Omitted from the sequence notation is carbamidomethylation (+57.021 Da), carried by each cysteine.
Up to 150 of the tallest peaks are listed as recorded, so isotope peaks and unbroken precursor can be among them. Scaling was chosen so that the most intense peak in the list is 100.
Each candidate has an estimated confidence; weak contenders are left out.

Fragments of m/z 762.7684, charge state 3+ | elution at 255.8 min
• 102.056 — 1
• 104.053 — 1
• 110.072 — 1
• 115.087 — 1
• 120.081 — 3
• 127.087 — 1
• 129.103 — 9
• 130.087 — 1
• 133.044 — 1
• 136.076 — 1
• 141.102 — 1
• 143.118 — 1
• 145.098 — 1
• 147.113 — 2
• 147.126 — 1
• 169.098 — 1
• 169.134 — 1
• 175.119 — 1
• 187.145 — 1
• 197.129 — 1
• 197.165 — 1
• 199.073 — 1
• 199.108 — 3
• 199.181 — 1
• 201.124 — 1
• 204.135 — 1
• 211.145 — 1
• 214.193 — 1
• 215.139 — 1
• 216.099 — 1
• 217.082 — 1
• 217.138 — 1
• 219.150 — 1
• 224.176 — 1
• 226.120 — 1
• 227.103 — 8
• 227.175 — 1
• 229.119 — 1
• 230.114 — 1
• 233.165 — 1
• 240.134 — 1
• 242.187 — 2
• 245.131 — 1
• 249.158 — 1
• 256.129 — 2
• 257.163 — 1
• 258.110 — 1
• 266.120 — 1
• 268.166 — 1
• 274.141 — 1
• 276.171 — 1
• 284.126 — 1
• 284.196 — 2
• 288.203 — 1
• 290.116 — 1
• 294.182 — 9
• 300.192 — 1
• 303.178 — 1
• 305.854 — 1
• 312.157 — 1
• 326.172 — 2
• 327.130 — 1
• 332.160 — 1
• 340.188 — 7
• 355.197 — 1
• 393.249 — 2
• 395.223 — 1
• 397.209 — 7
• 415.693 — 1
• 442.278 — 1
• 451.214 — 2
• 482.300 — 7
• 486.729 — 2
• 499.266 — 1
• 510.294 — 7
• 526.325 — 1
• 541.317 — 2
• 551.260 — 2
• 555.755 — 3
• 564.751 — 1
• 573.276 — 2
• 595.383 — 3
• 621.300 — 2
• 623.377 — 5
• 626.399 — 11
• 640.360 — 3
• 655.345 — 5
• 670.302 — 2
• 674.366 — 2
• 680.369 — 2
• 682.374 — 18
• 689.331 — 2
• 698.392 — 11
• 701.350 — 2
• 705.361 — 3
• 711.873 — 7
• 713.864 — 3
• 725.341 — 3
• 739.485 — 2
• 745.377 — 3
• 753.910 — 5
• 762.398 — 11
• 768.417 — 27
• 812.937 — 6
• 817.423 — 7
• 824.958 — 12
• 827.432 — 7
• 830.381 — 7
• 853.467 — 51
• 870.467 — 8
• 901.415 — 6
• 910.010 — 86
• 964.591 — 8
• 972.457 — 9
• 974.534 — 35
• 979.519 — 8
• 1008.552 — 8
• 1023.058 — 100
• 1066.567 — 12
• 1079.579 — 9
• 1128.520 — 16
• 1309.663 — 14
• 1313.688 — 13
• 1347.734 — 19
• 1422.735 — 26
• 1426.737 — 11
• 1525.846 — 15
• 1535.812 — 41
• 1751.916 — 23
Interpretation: KLPELGILLQDRPDGTFVFK [very high, 99%]
PTMs: none
Elemental formula: C107H172N26O29
Explained intensity: 63%
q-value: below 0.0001
Ions assigned: 1023.058 y18++, 910.010 y16++, 853.467 y15++, 1535.812 y13, 974.534 y17++, 768.417 y13++, 1422.735 y12, 682.374 y18+++, 1309.663 y11, 824.958 y14++, 1066.567 y9, 698.392 y6, 294.182 y2, 129.103 y1-H2O, 227.103 internal-PE, 510.294 internal-PELGI, 711.873 y12++, 397.209 internal-PELG, 340.188 internal-LPE, 623.377 internal-PELGIL, 199.108 internal-PE-CO, 120.081 immonium F, 393.249 y3, 242.187 b2, 147.113 y1, 284.196 internal-LGI, 224.176 b2-H2O, 276.171 y2-H2O, 130.087 y1-NH3, 211.145 internal-LP, 199.181 internal-IL-CO, 197.129 y3++, 227.175 internal-IL, 214.193 a2, 102.056 immonium E

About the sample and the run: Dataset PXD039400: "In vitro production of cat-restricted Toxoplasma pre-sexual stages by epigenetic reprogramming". The study's record names Homo sapiens and Toxoplasma gondii RH. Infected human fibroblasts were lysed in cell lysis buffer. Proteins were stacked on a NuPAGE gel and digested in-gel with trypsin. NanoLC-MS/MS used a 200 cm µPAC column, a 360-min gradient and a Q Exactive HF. Experimental condition: strain: RH AP2XII-1 mAID / AP2XI-2 mAID; material: infected human foreskin fibroblast cells; genotype: AP2XII-1 and AP2XI-2 conditional double knockdown (auxin-inducible degron); treatment: indole-3-acetic acid (AP2 depletion); time: 48 h; medium: DMEM with 10% fetal bovine serum. The digest was prepared with trypsin. Data acquired on Q Exactive HF.